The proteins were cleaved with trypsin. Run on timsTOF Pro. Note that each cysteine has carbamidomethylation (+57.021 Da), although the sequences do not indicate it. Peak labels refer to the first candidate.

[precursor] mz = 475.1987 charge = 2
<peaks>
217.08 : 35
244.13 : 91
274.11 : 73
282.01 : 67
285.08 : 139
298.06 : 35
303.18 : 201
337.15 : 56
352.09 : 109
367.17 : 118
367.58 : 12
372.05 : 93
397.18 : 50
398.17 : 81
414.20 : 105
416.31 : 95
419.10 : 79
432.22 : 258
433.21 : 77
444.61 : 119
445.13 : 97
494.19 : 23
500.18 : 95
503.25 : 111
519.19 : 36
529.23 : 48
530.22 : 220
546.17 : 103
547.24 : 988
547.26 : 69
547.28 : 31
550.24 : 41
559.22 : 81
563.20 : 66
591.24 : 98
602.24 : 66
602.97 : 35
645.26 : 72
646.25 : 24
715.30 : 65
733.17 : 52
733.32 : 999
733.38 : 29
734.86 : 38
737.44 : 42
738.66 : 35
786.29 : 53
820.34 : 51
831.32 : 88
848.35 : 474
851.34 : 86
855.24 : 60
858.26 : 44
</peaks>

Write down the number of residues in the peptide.
It has 7 residues.

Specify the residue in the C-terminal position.
The residue is arginine (R).

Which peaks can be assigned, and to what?
217.08 → b2
303.18 → y2
367.17 → y5++
414.20 → y3-H2O
432.22 → y3
500.18 → b4-H2O
529.23 → y4-H2O
530.22 → y4-NH3
547.26 → y4
733.32 → y5
831.32 → y6-NH3
848.35 → y6

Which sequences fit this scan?
TDWDEQR
Est. probability: 0.99

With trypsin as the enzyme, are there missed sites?
There are none.